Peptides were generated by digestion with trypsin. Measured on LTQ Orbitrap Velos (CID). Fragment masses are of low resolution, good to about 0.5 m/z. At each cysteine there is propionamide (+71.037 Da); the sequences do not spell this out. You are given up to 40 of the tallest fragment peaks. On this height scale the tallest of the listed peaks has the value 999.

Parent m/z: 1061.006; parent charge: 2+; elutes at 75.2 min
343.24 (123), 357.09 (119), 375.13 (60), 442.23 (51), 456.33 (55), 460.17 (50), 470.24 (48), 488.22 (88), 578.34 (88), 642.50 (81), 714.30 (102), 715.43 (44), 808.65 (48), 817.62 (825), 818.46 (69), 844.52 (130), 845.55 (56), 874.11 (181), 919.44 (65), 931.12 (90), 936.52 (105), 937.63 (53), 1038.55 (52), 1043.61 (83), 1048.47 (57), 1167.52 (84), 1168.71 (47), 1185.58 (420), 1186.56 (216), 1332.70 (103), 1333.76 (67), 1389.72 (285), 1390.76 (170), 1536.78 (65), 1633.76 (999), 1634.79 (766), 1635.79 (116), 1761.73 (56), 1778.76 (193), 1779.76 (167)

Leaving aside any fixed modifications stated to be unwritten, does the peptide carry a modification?
None.

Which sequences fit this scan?
EMNLPFGFEPDSDWLPVK
Probability: 0.99
Not ruled out: n/a

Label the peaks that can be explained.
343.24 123 y3
357.09 119 b3-H2O
375.13 60 b3
442.23 51 unknown
456.33 55 y4
460.17 50 a4
470.24 48 b4-H2O
488.22 88 b4
578.34 88 unknown
642.50 81 y5
714.30 102 b6-H2O
715.43 44 unknown
808.65 48 y14-H2O²⁺
817.62 825 y14²⁺
818.46 69 unknown
844.52 130 y7
845.55 56 y7+i
874.11 181 y15²⁺
919.44 65 b8-NH3
931.12 90 y16²⁺
936.52 105 b8
937.63 53 b8+i
1038.55 52 y9-H2O
1043.61 83 unknown
1048.47 57 b9-NH3
1167.52 84 y10-H2O
1168.71 47 y10-H2O+i
1185.58 420 y10
1186.56 216 y10+i
1332.70 103 y11
1333.76 67 y11+i
1389.72 285 y12
1390.76 170 y12+i
1536.78 65 y13
1633.76 999 y14
1634.79 766 y14+i
1635.79 116 unknown
1761.73 56 b15-NH3
1778.76 193 b15
1779.76 167 b15+i